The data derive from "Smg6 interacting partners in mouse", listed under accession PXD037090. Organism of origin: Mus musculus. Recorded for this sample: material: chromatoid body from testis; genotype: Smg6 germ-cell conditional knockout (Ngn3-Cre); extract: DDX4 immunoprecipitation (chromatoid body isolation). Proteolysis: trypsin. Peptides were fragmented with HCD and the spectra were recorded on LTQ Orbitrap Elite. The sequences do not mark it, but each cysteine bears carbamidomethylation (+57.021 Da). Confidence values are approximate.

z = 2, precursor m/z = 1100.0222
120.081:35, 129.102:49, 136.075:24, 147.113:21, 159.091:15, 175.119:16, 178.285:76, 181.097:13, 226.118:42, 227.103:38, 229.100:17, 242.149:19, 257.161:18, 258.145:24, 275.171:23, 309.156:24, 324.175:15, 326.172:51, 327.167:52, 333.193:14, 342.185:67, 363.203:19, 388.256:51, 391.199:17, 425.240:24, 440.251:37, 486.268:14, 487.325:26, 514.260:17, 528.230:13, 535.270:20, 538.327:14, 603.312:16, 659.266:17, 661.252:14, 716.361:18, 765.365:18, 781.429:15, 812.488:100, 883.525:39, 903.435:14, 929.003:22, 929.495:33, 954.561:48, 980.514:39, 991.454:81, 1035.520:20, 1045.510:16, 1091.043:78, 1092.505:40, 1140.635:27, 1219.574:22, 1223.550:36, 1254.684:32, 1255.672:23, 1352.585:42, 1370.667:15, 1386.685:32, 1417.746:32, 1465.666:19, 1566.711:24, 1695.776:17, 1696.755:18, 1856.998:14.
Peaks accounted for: 120.081 [imm(F)], 129.102 [y1-H2O], 147.113 [y1], 159.091 [imm(W)], 226.118 [b3-H2O], 333.193 [y2], 363.203 [a4], 391.199 [b4], 486.268 [b5-H2O], 528.230 [PETEA internal], 535.270 [y4], 659.266 [PETEAM internal], 716.361 [b7-H2O], 765.365 [y6], 991.454 [y8], 1092.505 [y9], 1223.550 [y10], 1352.585 [y11], 1465.666 [y12], 1566.711 [y13], 1695.776 [y14]
Best hit: ATAFLETLEMTPETEAMWK
Confidence: confident
Modified residues: none
Bond coverage: 12 of 18
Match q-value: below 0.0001
From protein: Intraflagellar transport protein 172 homolog (Ift172, Q6VH22)
Organism: Mus musculus
Order not fixed by the main ion series: A1-F4, P12-E13, T14-E15, A16-M17
Probably mixed in: MPLPTQLYNWAAPEVVLQK, charge 2, m/z 1099.59; its peaks: 229.100 [b2], 275.171 [y2], 342.185 [b3], 388.256 [y3], 487.325 [y4], 781.429 [b7], 812.488 [y7], 883.525 [y8], 954.561 [y9], 1140.635 [y10], 1254.684 [y11], 1386.685 [b12], 1417.746 [y12], 1856.998 [y16]